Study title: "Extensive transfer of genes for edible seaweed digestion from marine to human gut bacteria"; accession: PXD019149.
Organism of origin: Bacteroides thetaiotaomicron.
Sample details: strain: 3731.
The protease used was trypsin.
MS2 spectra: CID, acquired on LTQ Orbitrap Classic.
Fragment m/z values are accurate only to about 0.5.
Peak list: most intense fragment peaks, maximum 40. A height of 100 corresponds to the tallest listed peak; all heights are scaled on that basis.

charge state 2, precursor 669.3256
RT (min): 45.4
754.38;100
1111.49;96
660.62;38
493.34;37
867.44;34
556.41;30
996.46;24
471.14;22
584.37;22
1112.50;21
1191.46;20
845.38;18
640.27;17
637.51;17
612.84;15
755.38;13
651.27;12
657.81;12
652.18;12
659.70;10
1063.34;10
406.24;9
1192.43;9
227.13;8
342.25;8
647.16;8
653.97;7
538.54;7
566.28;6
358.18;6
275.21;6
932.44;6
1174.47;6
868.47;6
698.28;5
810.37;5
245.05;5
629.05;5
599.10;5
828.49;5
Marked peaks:
275.21: y2+
406.24: y3+
493.34: y4+
640.27: y5+
754.38: y6+
867.44: y7+
996.46: y8+
1111.49: y9+
556.41: y9++
612.84: y10++
227.13: b2+
342.25: b3+
471.14: b4+
584.37: b5+
698.28: b6+
845.38: b7+
932.44: b8+
1191.46: b10+
566.28: b5-H2O+
828.49: b7-NH3+
1174.47: b10-NH3+
660.62: precursor-H2O++
755.38: y6+ M+1
868.47: y7+ M+1
1112.50: y9+ M+1
1192.43: b10+ M+1
ID: ILDEINM[Oxidation]SMQK
Confidence: secure, 99%
Calculated monoisotopic mass: 1336.6367 Da
Mass error: -0.0 ppm
Matched intensity: 83%
Species: Bacteroides thetaiotaomicron
Measured neutral mass: 1336.637 Da
Order not shown by the fragments: none